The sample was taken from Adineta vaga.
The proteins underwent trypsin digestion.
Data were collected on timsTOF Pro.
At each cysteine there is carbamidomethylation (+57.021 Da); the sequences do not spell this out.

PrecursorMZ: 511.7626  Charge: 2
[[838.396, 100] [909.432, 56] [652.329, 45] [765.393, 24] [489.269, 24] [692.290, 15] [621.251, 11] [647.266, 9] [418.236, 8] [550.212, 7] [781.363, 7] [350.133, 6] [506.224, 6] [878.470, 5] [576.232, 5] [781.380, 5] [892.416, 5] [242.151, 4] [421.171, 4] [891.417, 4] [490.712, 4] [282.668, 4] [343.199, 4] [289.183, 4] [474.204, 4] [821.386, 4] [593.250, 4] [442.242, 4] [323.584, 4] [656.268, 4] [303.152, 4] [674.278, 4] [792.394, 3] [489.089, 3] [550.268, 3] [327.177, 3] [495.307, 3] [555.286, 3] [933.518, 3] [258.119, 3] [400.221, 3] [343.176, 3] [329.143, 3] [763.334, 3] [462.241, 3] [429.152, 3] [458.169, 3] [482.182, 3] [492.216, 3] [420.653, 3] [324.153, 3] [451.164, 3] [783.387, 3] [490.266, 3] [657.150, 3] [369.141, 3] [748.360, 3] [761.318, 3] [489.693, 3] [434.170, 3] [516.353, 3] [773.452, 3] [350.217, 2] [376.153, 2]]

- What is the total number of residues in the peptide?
  Number of residues: 10.

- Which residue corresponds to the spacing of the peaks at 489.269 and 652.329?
  It works out to 163.060, which fits tyrosine (Y) (residue mass 163.063).

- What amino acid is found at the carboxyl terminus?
  The residue is lysine (K).

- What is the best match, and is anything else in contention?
  1) LAGEYAEAAK, probability 99%

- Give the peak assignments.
  242.151 = b3; 289.183 = y3; 350.133 = int GEY; 400.221 = y4-H2O; 418.236 = y4; 421.171 = int AGEY; 489.269 = y5; 652.329 = y6; 781.380 = y7; 838.396 = y8; 891.417 = y9-H2O; 892.416 = y9-NH3; 909.432 = y9

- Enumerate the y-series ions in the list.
  y3, y4, y5, y6, y7, y8 and y9.

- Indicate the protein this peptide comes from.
  Lea-1B' (D4NWG0), residues 196 to 205; it is shared, with other genes numbering 1.

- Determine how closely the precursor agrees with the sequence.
  The theoretical m/z is 511.7613, which gives an error of +2.6 ppm.

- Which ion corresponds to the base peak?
  The peak at m/z 838.396 comes from y8, that is, the last 8 residues (GEYAEAAK), charge 1+.